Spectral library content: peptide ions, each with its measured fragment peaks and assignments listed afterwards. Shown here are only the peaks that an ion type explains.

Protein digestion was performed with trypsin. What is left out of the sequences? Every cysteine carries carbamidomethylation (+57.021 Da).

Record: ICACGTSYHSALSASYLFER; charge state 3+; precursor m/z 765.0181
[
110.071 : 24 "imm H"
133.043 : 19 "imm C(cam)"
136.076 : 32 "imm Y"
175.119 : 28 "y1"
204.080 : 26 "int(CA-28)"
232.075 : 27 "int(CA)"
246.127 : 29 "a2"
274.121 : 80 "b2"
564.313 : 22 "y4"
690.849 : 25 "y12^2+"
814.408 : 34 "y6"
885.447 : 37 "y7"
894.928 : 25 "y16^2+"
966.439 : 20 "y17-17^2+"
972.477 : 86 "y8"
974.942 : 33 "y17^2+"
975.444 : 66 "y17^2+ 13C"
1010.463 : 100 "y18^2+"
1081.969 : 22 "y19-17^2+"
1085.565 : 43 "y9"
1090.477 : 47 "y19^2+"
1156.593 : 43 "y10"
1243.630 : 97 "y11"
1380.685 : 39 "y12"
]
Match confidence: very high

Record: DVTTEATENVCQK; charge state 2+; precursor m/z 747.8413
[
130.086 : 15 "y1-17"
185.092 : 27 "int(TT-18)"
187.108 : 90 "a2"
203.102 : 19 "int(TT)"
215.102 : 62 "b2"
275.171 : 24 "y2"
399.187 : 27 "b4-18"
435.200 : 93 "y3"
648.313 : 17 "y5"
777.358 : 21 "y6"
878.402 : 64 "y7"
949.438 : 100 "y8"
1078.480 : 54 "y9"
1179.525 : 19 "y10"
]
Match confidence: very high

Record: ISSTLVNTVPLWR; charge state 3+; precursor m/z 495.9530
[
159.092 : 5 "imm W"
173.128 : 7 "a2"
175.118 : 10 "y1"
183.149 : 5 "int(PL-28)"
187.144 : 3 "int(TL-28)"
198.087 : 7 "int(NT-18)"
201.123 : 12 "b2"
211.143 : 7 "int(PL)"
215.139 : 7 "int(TL)"
216.098 : 2 "int(NT)"
286.170 : 11 "y4^2+"
344.171 : 5 "y2-17"
361.198 : 7 "y2"
371.192 : 6 "b4-18"
389.202 : 7 "b4"
474.283 : 6 "y3"
502.283 : 3 "b5"
554.308 : 6 "y4-17"
571.334 : 100 "y4"
583.344 : 3 "b6-18"
798.434 : 2 "b8-18"
885.490 : 6 "y7"
]
Match confidence: very high

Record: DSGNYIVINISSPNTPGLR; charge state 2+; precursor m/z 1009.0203
[
136.075 : 16 "imm Y"
374.129 : 10 "b4"
537.194 : 17 "b5"
633.251 : 15 "b6-17"
650.275 : 17 "b6"
721.355 : 9 "a7"
749.345 : 9 "b7"
754.419 : 44 "y7"
841.452 : 14 "y8"
928.485 : 86 "y9"
976.476 : 10 "b9"
1041.564 : 35 "y10"
1138.585 : 10 "y11-17"
1155.612 : 100 "y11"
1268.693 : 74 "y12"
1367.762 : 79 "y13"
1480.838 : 11 "y14"
]
Match confidence: very high